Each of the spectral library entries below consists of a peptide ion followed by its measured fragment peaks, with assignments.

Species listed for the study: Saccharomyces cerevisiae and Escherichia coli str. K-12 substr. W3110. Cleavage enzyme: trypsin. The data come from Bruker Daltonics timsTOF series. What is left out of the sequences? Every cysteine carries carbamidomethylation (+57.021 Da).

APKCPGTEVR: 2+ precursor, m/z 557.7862
226.1555/59 internal PK
297.1935/58 b3
329.1486/41
333.1754/44
339.1251/28
357.1891/29
378.2039/52
379.1840/46
386.1866/85 internal PKC
401.1781/29 y7-NH3++
405.2041/26
409.6920/40 y7++
410.6886/31
416.1671/38
439.2087/73 b4-H2O
452.1837/28
457.2193/40 b4
459.2276/47
464.2116/29
471.7399/26
473.7407/43 y8++
474.2866/27
475.2274/28
491.0766/28
492.2211/31
492.2510/37
502.2643/33
516.2771/55
522.2299/28
522.2671/161 y9++
526.2513/67
526.3085/32
527.2066/26
539.7382/47
540.2648/58
542.7471/27
548.7457/43
561.2997/107 y5
565.2854/48
603.2909/45
620.3164/128
621.3481/34
623.3018/170
641.3254/54 y6-NH3
644.2692/26
658.3508/1000 y6
668.2424/29
729.4121/47
737.3510/30
757.3732/37
800.3584/59 y7-H2O
818.3793/609 y7
820.4207/27
821.3883/45
829.3528/37
843.3992/64
855.4633/32
867.3849/30
937.4493/39
946.4794/270 y8
957.4116/31
1043.5165/27 y9
1114.5970/300
1116.6642/67
Estimated confidence: near certain, 99%

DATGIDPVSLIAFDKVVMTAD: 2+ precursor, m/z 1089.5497
306.1376/124
312.1588/64
327.1302/55 b4-H2O
387.1827/107 internal TGID
438.1736/80
458.2226/196 b5
459.2189/82
524.9514/51
528.0832/74
536.2375/105 y5
573.2502/318 b6
573.2691/77
586.5442/53
642.1821/53
649.0207/74
654.3387/52
682.3719/55
683.6151/49
695.1876/57
701.1942/50
741.3765/63
751.3676/49 b8-H2O
770.3461/100
770.8719/53
798.3485/62
815.9407/52
822.9415/49
827.4171/55
865.4521/73
871.4785/63 b17++
871.9687/54
878.4251/137 y8
887.4085/55
899.4902/54
918.9995/50
938.4882/55
945.9855/55 y18++
946.9883/65
948.5010/62
951.4736/66 b10-H2O
955.0364/49
1005.0120/122
1023.0283/85 b20++
1025.4661/52
1025.4933/57 y9
1029.4863/63
1050.4541/53
1050.5730/57
1051.8929/69
1070.7450/53
1080.5480/101 p-H2O++
1092.1636/49
1096.5299/245 y10
1098.4935/72
1209.6256/51 y11
1307.2755/97
1409.7249/120 y13
1623.8542/106
1872.9775/139 b18
1992.0184/206 y19
2028.0323/241 b20-NH3
2028.0599/285
2163.1470/130
2178.0959/1000 p
Estimated confidence: near certain, 99%